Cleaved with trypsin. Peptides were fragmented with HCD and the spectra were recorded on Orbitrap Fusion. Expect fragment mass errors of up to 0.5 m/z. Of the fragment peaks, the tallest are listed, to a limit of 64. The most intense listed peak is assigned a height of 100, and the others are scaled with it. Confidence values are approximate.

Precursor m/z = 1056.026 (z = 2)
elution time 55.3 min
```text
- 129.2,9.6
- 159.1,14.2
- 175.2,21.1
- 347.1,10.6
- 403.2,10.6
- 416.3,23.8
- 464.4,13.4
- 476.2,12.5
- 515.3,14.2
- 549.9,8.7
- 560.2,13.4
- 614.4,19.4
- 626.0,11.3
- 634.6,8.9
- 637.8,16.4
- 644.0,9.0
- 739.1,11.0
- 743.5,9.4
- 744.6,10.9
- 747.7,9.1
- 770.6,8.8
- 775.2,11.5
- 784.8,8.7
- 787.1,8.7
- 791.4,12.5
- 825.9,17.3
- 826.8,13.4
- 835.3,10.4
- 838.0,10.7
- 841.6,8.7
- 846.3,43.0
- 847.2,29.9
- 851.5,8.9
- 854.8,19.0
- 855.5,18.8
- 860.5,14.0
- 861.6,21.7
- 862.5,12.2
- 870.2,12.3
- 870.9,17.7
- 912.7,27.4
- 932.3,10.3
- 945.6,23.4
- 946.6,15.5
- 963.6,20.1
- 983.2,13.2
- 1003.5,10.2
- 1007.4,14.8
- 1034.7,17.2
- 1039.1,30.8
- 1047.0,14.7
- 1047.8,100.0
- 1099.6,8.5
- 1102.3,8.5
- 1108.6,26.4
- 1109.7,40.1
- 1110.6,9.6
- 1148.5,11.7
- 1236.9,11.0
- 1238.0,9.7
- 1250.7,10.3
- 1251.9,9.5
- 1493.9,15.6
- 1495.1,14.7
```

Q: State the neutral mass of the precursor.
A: The expression (m/z − 1.00728) × 2 evaluates to 2110.037 Da.

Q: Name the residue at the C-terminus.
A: R, that is, arginine.

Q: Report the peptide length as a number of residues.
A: 18 residues.

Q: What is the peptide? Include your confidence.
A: WTDQSGAEKYTTEVVLQR, firm

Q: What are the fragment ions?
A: 175.2 -> y1; 416.3 -> y3; 515.3 -> y4; 614.4 -> y5; 743.5 -> y6; 945.6 -> y8; 1108.6 -> y9; 1236.9 -> y10; 1493.9 -> y13; 747.7 -> y13^2; 912.7 -> y16^2; 403.2 -> b3; 1003.5 -> b9; 846.3 -> y15-H2O^2; 1148.5 -> b10-H2O; 1047.0 -> prec-H2O^2; 946.6 -> y8 13C; 1238.0 -> y10 13C

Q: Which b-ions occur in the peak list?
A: b3 and b9.

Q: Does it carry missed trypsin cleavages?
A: Yes: after K9 (1 in all).

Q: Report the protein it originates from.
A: Single-stranded DNA-binding protein (ssb, A0A2N9AS97), residues 89 to 106 (other genes whose proteins hold it: 1).